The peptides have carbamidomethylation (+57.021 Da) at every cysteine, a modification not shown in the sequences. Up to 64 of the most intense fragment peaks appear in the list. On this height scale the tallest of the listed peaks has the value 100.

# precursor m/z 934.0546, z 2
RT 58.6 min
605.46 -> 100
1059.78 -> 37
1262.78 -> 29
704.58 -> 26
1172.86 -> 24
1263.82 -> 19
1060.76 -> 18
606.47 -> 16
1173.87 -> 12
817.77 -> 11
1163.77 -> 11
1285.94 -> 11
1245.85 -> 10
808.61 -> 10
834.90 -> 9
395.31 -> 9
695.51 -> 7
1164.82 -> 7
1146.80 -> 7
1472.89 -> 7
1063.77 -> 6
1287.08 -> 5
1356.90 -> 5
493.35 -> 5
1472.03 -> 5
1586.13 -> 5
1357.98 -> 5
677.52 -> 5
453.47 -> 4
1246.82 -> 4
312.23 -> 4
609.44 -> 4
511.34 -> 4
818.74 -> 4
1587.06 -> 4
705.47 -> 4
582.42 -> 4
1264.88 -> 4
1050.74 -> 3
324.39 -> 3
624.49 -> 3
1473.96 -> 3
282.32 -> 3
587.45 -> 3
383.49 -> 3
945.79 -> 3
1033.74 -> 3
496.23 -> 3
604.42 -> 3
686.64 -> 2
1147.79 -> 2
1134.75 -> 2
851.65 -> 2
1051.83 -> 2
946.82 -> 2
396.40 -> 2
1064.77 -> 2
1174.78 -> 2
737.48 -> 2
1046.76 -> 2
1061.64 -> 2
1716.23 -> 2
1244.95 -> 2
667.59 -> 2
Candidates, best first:
  AGAPVDALINQIVPLLEK(+6.02): 99%
Mods: a heavy SILAC label on K18; Chemical formula: C79[13C]6H145N21O25; Theoretical neutral mass: 1866.0922 Da; Error: +1.3 ppm; Bond coverage: 12 of 17; Organism: Saccharomyces cerevisiae; Precursor neutral mass: 1866.095 Da; Order taken from the database: A1-A3, P4-V5, P14-L15, E17-K18
Peak labels: y2 (282.32), y3 (395.31), b6-H2O (493.35), b6 (511.34), b7 (582.42), y5-H2O (587.45), y5 (605.46), y5 iso1 (606.47), b8-H2O (677.52), y6-H2O (686.64), b8 (695.51), y6 (704.58), y6 iso1 (705.47), b9 (808.61), y7 (817.77), y7 iso1 (818.74), y15++ (834.90), y8 (945.79), b11-NH3 (1033.74), b11 (1050.74), b11 iso1 (1051.83), y9 (1059.78), y9 iso1 (1060.76), b12-NH3 (1146.80), b12-NH3 iso1 (1147.79), b12 (1163.77), b12 iso1 (1164.82), y10 (1172.86), y10 iso1 (1173.87), b13-H2O (1244.95), b13-NH3 (1245.85), b13-NH3 iso1 (1246.82), b13 (1262.78), b13 iso1 (1263.82), y11 (1285.94), y11 iso1 (1287.08), y12 (1356.90), y12 iso1 (1357.98), y13 (1472.03), b15 (1472.89), b15 iso1 (1473.96), b16 (1586.13), b16 iso1 (1587.06)

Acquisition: Biological source: Saccharomyces cerevisiae. The sample: material: cells; medium: synthetic complete medium (SILAC light/heavy); time: early logarithmic phase. The proteins underwent trypsin digestion. Acquired on LTQ Orbitrap Velos with CID. Expect fragment mass errors of up to 0.5 m/z.